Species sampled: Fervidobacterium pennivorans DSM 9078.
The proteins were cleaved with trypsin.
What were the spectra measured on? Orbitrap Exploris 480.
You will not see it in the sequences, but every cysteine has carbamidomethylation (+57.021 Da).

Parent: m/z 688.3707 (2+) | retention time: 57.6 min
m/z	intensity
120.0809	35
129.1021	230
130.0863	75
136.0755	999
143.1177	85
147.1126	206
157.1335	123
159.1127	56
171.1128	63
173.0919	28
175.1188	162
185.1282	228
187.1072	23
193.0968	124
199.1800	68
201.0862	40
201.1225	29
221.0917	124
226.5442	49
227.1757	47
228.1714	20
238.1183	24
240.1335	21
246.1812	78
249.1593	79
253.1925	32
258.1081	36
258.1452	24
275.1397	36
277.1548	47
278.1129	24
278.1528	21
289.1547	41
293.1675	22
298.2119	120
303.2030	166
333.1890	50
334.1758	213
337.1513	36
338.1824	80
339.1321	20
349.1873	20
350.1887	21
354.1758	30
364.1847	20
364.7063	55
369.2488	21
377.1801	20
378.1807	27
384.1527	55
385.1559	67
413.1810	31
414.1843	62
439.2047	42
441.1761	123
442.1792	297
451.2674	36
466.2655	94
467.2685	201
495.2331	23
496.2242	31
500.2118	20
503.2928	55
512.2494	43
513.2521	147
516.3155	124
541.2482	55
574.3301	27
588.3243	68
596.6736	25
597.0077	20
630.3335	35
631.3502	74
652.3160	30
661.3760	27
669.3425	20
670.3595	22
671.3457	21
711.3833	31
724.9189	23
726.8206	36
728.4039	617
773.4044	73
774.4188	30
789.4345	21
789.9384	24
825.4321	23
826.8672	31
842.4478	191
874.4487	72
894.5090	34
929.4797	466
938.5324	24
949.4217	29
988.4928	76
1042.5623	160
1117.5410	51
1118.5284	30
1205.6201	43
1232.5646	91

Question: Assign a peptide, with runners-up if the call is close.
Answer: GLYLSNPGAGIGTR (prob. 99%)

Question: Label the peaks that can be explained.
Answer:
immonium Y	136.0755
a2	143.1177
b2	171.1128
y1	175.1188
int. LS	201.1225
int. LY-CO	249.1593
int. LY	277.1548
y3	333.1890
b3	334.1758
int. YLS	364.1847
y8++	364.7063
y5	503.2928
y6	574.3301
y7	631.3502
y8-NH3	711.3833
y8	728.4039
y9	842.4478
y10	929.4797
y11	1042.5623
y12	1205.6201
Likely interfering peptide: LAIIAEGYDENTGQHIYR, 3+, precursor 688.34. Ions: b2 185.1282, b3 298.2119, y2 338.1824, y3 451.2674, y4 588.3243, y6 773.4044, y7 874.4487, y8 988.4928, y9 1117.5410, y10 1232.5646